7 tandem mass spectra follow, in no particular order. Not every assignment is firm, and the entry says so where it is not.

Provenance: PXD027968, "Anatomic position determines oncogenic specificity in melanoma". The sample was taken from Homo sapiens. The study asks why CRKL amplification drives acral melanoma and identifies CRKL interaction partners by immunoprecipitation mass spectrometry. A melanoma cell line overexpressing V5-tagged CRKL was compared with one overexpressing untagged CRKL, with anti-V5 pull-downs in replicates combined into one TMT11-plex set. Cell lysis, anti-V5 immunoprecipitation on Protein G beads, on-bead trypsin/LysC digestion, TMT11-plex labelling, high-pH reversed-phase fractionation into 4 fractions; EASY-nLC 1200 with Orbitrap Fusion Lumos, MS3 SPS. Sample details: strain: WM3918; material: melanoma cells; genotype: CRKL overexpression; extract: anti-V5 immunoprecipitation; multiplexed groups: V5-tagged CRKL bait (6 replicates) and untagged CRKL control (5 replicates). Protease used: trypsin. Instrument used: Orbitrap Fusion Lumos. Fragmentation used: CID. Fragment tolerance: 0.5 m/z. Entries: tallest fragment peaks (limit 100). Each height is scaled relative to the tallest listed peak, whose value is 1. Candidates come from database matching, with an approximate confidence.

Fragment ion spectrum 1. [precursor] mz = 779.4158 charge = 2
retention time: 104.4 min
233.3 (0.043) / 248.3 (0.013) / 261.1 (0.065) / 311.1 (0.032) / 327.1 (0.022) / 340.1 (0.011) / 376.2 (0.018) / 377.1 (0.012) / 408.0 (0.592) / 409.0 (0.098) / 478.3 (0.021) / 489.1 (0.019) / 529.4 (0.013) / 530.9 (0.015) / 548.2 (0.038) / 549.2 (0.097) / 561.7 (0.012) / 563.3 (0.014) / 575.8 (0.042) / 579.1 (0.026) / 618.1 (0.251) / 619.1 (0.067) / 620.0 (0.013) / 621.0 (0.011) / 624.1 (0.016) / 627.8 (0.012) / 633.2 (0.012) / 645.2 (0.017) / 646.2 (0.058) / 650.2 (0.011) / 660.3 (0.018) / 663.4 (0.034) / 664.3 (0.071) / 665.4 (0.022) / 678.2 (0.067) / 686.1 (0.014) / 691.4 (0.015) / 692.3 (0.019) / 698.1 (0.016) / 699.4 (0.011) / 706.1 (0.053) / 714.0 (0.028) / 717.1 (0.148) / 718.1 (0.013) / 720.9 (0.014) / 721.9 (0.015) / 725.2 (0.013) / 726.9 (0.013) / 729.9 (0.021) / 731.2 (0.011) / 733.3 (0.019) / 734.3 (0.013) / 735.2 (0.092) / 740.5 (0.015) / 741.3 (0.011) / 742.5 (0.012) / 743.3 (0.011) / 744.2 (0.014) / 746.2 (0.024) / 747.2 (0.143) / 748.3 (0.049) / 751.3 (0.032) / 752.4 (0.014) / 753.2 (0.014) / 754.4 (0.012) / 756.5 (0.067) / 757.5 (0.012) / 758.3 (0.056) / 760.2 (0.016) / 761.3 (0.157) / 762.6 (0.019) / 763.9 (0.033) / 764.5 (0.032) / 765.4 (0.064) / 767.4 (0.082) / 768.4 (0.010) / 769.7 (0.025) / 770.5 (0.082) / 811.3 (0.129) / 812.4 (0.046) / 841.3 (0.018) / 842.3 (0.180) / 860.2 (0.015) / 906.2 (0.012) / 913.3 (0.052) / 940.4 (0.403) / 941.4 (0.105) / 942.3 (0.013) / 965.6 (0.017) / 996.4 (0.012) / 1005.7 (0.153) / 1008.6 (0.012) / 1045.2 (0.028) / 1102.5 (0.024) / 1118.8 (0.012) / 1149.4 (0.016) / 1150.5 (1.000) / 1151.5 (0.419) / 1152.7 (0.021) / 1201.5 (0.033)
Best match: (+229.16)-EPELLEPIPYE
Chance of being right: 90%
Competing matches: (+229.16)-PEELLEPIPYE - 5%
The peaks leave doubt about the order of one residue pair.
PTMs: a TMT 6/10/11-plex tag on the N-terminus; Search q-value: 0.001; Residues whose order the peaks leave open: E1-P2, E3-L5, P7-I8, P9-E11
Annotated peaks (first sequence): {"408.0": "y3", "618.1": "y5", "747.2": "y6", "1102.5": "y9", "811.3": "b5", "940.4": "b6", "1150.5": "b8", "842.3": "y7-H2O", "770.5": "precursor-H2O++", "409.0": "y3 isotope", "619.1": "y5 isotope", "748.3": "y6 isotope", "812.4": "b5 isotope", "941.4": "b6 isotope", "1151.5": "b8 isotope"}

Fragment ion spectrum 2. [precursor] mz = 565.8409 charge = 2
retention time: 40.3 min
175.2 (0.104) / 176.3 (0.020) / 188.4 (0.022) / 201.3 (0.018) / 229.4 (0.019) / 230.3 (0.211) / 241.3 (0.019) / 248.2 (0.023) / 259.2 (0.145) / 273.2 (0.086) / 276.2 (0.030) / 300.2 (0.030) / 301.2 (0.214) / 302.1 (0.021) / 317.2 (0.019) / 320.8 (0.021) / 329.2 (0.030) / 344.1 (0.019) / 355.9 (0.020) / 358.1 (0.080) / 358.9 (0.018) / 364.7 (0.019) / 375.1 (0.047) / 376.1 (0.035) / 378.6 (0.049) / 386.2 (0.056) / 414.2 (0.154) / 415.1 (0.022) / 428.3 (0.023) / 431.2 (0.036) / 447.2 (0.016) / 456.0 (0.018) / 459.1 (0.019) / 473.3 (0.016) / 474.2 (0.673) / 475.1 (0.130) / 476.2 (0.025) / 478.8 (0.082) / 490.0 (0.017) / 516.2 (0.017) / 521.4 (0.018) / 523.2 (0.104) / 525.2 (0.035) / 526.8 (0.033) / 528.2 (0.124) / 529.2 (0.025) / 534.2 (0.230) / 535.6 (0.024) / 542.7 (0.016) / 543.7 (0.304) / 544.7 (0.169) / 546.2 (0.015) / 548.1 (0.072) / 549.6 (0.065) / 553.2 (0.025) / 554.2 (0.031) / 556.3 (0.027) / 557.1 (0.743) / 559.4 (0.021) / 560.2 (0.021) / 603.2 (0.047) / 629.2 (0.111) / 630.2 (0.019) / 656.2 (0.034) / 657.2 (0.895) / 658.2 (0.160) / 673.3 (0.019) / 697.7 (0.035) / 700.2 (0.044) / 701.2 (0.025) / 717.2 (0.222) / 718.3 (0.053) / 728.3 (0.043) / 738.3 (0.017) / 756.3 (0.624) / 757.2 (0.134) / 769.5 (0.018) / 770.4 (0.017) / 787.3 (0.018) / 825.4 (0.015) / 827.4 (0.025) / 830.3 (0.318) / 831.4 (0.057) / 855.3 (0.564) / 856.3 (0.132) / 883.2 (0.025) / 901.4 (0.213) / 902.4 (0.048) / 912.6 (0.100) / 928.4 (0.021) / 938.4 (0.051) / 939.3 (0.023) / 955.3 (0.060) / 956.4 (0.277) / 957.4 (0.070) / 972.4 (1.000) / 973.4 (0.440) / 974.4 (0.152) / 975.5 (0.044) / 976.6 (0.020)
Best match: (+229.16)-AINEVVTR
Chance of being right: 99%
PTMs: a TMT 6/10/11-plex tag on the N-terminus; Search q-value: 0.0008; Residues whose order the peaks leave open: none
Annotated peaks: {"276.2": "y2", "375.1": "y3", "474.2": "y4", "603.2": "y5", "717.2": "y6", "830.3": "y7", "301.2": "b1", "414.2": "b2", "528.2": "b3", "657.2": "b4", "756.3": "b5", "855.3": "b6", "956.4": "b7", "358.1": "y3-NH3", "700.2": "y6-NH3", "938.4": "b7-H2O", "273.2": "a1", "386.2": "a2", "629.2": "a4", "728.3": "a5", "827.4": "a6", "557.1": "precursor-H2O++", "358.9": "y3-NH3 isotope", "415.1": "b2 isotope", "475.1": "y4 isotope", "529.2": "b3 isotope", "658.2": "b4 isotope", "701.2": "y6-NH3 isotope", "718.3": "y6 isotope", "757.2": "b5 isotope", "831.4": "y7 isotope", "856.3": "b6 isotope", "957.4": "b7 isotope"}

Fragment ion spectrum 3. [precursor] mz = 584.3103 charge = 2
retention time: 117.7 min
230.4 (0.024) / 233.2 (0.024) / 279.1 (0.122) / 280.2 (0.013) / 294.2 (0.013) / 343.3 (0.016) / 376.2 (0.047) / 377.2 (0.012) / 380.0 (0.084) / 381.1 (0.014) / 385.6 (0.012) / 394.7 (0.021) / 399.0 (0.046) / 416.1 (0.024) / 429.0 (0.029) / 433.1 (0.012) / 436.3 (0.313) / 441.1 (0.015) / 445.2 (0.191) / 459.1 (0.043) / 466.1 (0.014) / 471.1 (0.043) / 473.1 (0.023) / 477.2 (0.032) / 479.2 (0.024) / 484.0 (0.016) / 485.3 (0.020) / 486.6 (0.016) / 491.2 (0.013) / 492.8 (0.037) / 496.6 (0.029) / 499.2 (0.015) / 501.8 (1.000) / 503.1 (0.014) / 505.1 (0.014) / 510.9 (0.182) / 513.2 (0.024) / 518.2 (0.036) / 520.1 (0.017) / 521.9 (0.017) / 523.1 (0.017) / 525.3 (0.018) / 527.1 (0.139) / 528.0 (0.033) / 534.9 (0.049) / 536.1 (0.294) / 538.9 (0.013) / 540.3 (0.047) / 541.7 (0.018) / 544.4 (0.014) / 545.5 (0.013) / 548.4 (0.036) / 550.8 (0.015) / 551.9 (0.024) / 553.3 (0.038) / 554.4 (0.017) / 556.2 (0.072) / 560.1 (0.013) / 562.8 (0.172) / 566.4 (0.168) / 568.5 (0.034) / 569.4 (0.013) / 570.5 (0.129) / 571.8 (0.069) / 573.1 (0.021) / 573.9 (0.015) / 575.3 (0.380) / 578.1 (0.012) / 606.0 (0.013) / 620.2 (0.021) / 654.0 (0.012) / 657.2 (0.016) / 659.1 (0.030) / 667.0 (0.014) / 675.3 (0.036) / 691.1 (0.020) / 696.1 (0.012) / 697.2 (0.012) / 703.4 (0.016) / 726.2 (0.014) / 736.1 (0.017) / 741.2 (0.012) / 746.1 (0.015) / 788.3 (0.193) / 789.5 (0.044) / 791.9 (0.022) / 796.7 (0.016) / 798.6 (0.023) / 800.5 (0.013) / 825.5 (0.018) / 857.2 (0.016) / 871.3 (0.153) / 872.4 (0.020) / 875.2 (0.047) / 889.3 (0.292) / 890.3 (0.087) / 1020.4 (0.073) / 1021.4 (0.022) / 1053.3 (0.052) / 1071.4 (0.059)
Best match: (+229.16)-LSASSLTME
Chance of being right: 95%
PTMs: a TMT 6/10/11-plex tag on the N-terminus; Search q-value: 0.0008; Residues whose order the peaks leave open: L1-S5
Annotated peaks: {"279.1": "y2", "380.0": "y3", "675.3": "b5", "788.3": "b6", "889.3": "b7", "1020.4": "b8", "871.3": "b7-H2O", "575.3": "precursor-H2O++", "381.1": "y3 isotope", "789.5": "b6 isotope", "872.4": "b7-H2O isotope", "890.3": "b7 isotope", "1021.4": "b8 isotope"}

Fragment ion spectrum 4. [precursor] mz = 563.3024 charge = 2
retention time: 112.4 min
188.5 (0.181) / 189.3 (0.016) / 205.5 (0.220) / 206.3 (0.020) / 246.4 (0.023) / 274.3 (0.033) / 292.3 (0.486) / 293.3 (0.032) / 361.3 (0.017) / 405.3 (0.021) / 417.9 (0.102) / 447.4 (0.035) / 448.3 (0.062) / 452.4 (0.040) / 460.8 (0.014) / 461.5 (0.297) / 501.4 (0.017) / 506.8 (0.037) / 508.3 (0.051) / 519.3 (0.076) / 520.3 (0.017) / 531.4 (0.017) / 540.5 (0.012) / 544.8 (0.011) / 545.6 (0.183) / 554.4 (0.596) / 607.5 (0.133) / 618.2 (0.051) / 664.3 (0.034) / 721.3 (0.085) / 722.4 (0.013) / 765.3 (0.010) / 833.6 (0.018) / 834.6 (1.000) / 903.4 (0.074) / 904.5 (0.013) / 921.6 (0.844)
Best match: (+229.16)-MFVGGLSW
Chance of being right: 99%
PTMs: a TMT 6/10/11-plex tag on the N-terminus; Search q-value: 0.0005; Residues whose order the peaks leave open: M1-F2
Annotated peaks: {"205.5": "y1", "292.3": "y2", "405.3": "y3", "519.3": "y5", "618.2": "y6", "508.3": "b2", "607.5": "b3", "664.3": "b4", "721.3": "b5", "834.6": "b6", "921.6": "b7", "274.3": "y2-H2O", "903.4": "b7-H2O", "554.4": "precursor-H2O++", "520.3": "y5 isotope", "722.4": "b5 isotope", "904.5": "b7-H2O isotope"}

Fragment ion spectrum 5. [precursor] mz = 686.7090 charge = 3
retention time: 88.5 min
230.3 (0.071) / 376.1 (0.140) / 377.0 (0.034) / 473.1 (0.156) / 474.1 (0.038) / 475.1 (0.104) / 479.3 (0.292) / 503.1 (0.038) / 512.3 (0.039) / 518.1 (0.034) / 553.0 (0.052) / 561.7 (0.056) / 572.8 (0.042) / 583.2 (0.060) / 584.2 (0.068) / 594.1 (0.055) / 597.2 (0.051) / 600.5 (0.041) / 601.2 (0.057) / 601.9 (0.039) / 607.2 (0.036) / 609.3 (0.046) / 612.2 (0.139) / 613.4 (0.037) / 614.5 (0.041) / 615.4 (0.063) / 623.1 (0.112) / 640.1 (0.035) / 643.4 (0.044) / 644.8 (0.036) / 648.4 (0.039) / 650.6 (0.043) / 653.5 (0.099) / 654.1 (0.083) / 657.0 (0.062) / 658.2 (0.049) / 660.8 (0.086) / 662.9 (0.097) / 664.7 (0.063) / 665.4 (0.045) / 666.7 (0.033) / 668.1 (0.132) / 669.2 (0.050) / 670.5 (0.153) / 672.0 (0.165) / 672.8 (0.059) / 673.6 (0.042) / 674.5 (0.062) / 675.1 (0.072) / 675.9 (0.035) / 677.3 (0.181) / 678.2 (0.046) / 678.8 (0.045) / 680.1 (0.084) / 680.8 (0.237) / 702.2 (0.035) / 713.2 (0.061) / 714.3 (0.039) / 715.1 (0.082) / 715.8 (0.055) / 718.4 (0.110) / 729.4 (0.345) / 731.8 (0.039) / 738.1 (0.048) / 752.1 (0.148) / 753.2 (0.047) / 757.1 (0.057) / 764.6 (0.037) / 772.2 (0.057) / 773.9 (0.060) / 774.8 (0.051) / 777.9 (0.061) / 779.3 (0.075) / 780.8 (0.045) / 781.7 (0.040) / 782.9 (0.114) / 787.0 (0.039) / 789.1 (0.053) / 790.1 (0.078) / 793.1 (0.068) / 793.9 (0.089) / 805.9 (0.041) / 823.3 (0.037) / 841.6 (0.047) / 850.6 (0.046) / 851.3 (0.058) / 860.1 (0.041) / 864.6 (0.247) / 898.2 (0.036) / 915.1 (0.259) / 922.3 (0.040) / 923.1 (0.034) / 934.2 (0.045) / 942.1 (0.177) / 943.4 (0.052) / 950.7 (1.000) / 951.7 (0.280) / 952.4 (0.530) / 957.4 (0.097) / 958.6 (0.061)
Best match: (+229.16)-TYEEIASLVAEQPK(+229.16), carrying a sodium ion in place of a proton (+21.982 Da) at an undetermined site
Chance of being right: 90%
Annotated peaks: {"376.1": "y1", "473.1": "y2", "601.2": "y3", "823.3": "y5", "922.3": "y6", "718.4": "y11++", "782.9": "y12++", "864.6": "y13++", "623.1": "b3", "729.4": "b11++", "654.1": "y10++ or b10++", "752.1": "b4 or y4", "680.8": "precursor-H2O+++", "377.0": "y1 isotope", "474.1": "y2 isotope"}

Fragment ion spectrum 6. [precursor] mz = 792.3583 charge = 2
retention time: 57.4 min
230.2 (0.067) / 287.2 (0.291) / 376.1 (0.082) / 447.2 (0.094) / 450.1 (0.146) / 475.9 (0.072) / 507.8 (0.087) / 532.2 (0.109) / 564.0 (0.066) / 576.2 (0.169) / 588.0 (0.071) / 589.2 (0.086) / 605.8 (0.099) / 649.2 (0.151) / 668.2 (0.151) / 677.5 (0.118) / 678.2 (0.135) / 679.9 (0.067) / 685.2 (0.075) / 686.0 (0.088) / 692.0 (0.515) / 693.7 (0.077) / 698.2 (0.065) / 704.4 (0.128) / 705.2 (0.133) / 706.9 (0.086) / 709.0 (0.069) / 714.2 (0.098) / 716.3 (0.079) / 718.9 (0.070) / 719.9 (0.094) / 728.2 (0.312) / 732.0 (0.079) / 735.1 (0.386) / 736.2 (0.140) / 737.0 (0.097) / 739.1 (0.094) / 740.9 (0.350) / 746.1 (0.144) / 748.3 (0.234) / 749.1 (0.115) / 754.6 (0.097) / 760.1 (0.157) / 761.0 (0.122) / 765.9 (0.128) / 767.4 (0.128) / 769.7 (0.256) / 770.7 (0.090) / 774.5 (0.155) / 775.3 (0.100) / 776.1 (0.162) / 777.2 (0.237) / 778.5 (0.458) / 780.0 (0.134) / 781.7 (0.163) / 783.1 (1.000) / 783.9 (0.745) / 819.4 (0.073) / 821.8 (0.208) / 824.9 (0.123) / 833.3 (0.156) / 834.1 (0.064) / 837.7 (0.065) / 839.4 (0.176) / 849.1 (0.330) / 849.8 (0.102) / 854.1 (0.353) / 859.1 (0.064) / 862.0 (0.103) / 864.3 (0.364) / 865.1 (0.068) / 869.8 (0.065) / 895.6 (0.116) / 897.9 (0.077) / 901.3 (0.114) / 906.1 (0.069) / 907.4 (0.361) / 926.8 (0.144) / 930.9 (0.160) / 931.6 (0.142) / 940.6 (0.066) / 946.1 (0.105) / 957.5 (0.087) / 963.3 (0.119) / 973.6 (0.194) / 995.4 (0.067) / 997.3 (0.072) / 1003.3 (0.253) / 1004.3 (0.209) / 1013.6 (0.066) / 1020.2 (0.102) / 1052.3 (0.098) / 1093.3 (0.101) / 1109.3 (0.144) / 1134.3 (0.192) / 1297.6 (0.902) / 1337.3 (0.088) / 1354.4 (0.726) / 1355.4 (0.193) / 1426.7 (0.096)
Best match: (+229.16)-NMGGPYGGGNYGPGG
Chance of being right: 99%
PTMs: a TMT 6/10/11-plex tag on the N-terminus; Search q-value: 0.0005; Residues whose order the peaks leave open: N1-M2, P13-G15
Annotated peaks: {"287.2": "y4", "450.1": "y5", "564.0": "y6", "678.2": "y8", "735.1": "y9", "995.4": "y11", "1052.3": "y12", "1109.3": "y13", "532.2": "b3", "589.2": "b4", "686.0": "b5", "849.1": "b6", "906.1": "b7", "963.3": "b8", "1020.2": "b9", "1134.3": "b10", "1297.6": "b11", "1354.4": "b12", "668.2": "b5-H2O", "1003.3": "b9-NH3", "1337.3": "b12-NH3", "447.2": "a2", "783.1": "precursor-H2O++", "736.2": "y9 isotope", "1355.4": "b12 isotope"}

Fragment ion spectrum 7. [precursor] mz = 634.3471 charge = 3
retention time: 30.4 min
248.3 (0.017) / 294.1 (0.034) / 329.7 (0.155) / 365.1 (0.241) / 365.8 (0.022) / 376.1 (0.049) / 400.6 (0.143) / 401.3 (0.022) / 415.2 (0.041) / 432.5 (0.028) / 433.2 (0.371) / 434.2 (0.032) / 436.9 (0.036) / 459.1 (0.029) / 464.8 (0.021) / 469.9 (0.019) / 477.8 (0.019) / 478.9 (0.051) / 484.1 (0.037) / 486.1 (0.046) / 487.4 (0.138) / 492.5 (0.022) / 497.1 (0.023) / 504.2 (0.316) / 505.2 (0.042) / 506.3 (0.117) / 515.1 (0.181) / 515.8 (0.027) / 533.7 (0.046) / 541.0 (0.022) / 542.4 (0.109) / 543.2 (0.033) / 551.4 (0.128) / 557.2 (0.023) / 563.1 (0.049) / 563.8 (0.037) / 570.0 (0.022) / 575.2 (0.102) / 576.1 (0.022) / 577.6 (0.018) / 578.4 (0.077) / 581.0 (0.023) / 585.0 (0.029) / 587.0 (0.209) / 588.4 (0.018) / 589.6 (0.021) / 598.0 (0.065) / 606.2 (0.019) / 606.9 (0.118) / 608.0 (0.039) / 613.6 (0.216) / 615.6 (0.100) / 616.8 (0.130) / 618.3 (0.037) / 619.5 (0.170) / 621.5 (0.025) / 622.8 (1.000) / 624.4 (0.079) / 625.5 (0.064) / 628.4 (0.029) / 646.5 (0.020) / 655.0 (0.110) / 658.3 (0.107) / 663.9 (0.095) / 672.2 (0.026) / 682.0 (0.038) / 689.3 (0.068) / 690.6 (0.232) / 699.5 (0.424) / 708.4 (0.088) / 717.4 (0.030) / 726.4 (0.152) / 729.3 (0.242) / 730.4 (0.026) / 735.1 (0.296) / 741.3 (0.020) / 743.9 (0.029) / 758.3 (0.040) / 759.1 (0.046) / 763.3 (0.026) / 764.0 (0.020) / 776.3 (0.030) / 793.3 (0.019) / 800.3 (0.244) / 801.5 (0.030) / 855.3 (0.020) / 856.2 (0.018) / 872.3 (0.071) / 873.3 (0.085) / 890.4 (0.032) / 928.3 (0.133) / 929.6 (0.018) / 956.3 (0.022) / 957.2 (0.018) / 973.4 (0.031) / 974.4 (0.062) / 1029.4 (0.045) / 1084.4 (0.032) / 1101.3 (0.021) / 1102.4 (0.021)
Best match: (+229.16)-SAAQAAAQTNS(-18.01)NAAGK(+229.16)
Chance of being right: 50%
Competing matches: (+229.16)-SAAQAAAQT(-18.01)NSNAAGK(+229.16) - 40%
Same sequence; the site is what is uncertain.
Annotated peaks (first sequence): {"433.2": "y2", "504.2": "y3", "575.2": "y4", "689.3": "y5", "758.3": "y6", "872.3": "y7", "973.4": "y8", "487.4": "y8++", "551.4": "y9++", "587.0": "y10++", "622.8": "y11++", "459.1": "b3", "658.3": "b5", "329.7": "b5++", "729.3": "b6", "365.1": "b6++", "800.3": "b7", "400.6": "b7++", "928.3": "b8", "1029.4": "b9", "515.1": "b9++", "606.9": "b11++", "663.9": "b12++", "699.5": "b13++", "735.1": "b14++", "763.3": "b15++", "415.2": "y2-H2O", "557.2": "y4-H2O", "542.4": "y9-H2O++", "506.3": "b9-H2O++", "655.0": "b12-H2O++", "434.2": "y2 isotope", "505.2": "y3 isotope", "576.1": "y4 isotope", "730.4": "b6 isotope", "801.5": "b7 isotope"}